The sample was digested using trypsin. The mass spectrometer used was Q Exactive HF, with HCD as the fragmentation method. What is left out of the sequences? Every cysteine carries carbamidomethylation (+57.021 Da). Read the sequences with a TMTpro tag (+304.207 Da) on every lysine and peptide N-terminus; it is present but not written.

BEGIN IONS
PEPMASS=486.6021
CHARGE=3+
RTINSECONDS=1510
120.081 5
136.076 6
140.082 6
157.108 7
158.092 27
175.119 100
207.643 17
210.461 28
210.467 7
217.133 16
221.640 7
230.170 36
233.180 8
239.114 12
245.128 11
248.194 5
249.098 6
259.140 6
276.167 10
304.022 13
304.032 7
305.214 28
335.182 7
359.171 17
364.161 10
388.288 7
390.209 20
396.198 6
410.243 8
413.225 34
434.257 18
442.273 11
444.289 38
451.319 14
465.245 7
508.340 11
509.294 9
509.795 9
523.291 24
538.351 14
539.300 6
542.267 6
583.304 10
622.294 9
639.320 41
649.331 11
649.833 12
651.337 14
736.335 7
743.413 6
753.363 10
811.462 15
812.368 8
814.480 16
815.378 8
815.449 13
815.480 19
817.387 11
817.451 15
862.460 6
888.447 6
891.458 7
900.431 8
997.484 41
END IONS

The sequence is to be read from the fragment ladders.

The precursor ion at m/z 486.6021 carries charge 3+, so its neutral mass is 1456.784 Da.

Here is the y series, read from the C-terminus and starting from water plus a proton (19.018):
y1 175.119: +156.101 = R
y2 276.167: +101.048 = T
y3 413.225: +137.058 = H
y4 542.267: +129.042 = E
y5 639.320: +97.053 = P
y6 753.363: +114.043 = N
y7 900.431: +147.068 = F
y8 997.484: +97.053 = P
Final y -> MH+: 460.31 = R with the terminal +304.21

Matched peptide: RPFNPEHTR. Calculated mass: 1456.786 Da.

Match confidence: 0.99
Fragment assignments: imm(F) = 120.081, y1-18 = 157.108, y1-17 = 158.092, y1 = 175.119, y2-17 = 259.140, y2 = 276.167, tag ion = 305.214, int(PFN) = 359.171, int(PEH) = 364.161, y3-17 = 396.198, b4^2+ = 410.243, y3 = 413.225, b6^2+ = 523.291, y4 = 542.267, b7-17^2+ = 583.304, y5-17 = 622.294, y5 = 639.320, y6-17 = 736.335, y6 = 753.363, y7 = 900.431, y8 = 997.484